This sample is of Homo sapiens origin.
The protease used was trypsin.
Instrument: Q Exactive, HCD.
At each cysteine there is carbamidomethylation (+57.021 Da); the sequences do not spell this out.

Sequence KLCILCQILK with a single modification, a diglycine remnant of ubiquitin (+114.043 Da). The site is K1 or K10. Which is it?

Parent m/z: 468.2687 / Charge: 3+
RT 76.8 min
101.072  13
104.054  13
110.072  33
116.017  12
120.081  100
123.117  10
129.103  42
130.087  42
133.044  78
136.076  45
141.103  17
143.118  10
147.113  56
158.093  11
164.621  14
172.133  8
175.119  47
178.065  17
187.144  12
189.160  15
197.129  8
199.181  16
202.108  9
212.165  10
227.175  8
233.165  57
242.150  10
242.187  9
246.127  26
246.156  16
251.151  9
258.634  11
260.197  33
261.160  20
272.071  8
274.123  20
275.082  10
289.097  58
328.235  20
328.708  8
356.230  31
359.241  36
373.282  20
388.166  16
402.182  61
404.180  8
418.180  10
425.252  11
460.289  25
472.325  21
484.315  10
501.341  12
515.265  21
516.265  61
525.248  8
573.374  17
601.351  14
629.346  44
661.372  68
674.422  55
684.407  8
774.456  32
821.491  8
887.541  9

ion(s): y1 at 147.113, b3 at 516.265 and y5 at 661.372 | fits: K1 | does not fit: K10. Result: site K1, K(+114.04)LCILCQILK.

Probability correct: 99%
Peak labels:
- 147.113: y1
- 260.197: y2
- 373.282: y3
- 187.144: y3++
- 501.341: y4
- 661.372: y5
- 774.456: y6
- 887.541: y7
- 356.230: b2
- 516.265: b3
- 258.634: b3++
- 629.346: b4
- 129.103: y1-H2O
- 130.087: y1-NH3
- 242.187: y2-H2O
- 484.315: y4-NH3
- 328.235: a2
- 601.351: a4
- 402.182: internal LCQ
- 515.265: internal ILCQ
- 101.072: Q immonium
- 133.044: C(cam) immonium